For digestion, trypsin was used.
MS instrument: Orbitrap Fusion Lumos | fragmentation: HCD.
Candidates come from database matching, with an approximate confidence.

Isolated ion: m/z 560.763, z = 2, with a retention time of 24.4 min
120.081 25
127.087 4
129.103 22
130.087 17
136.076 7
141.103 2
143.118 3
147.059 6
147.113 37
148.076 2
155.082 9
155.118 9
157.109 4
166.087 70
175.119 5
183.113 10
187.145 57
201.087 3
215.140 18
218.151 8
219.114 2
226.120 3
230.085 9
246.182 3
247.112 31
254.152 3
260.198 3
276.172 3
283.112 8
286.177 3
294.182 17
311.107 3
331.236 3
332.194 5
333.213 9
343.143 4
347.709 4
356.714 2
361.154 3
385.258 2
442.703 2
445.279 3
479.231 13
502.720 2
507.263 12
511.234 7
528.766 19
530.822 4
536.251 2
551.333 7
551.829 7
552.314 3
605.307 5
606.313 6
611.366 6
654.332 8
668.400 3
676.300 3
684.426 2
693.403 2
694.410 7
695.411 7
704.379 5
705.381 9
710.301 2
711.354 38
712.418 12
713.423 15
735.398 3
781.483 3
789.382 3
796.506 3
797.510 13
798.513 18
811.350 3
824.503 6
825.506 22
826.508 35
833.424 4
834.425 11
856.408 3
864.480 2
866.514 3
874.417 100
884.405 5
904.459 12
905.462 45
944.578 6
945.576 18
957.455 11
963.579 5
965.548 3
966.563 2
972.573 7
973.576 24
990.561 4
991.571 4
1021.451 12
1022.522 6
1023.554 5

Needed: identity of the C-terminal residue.
K, that is, lysine.

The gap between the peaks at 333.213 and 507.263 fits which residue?
A difference of 174.050 is observed; it matches cysteine (C) with propionamide, residue mass 174.046.

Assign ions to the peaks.
y(1) = 147.113, y(2) = 246.182, y(3) = 333.213, y(4) = 507.263, y(5) = 654.332, y(6) = 711.354, y(7) = 874.417, y(8) = 1021.451, y(8) 2+ = 511.234, b(2) = 247.112, y(1)-H2O = 129.103, y(1)-NH3 = 130.087, y(7)-H2O = 856.408, y(8)-CH4SO = 957.455, y(8)-CH4SO 2+ = 479.231, y(8)-NH3 2+ = 502.720, b(2)-CH4SO = 183.113, b(7)-CH4SO = 811.350, a(2) = 219.114, p-CH4SO 2+ = 528.766, int. C(pam)SV-H2O = 343.143, int. C(pam)SV = 361.154, immonium F = 120.081, immonium Y = 136.076

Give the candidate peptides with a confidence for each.
VM(ox)YGFC(pam)SVK
ID confidence: 0.90
Runners-up: -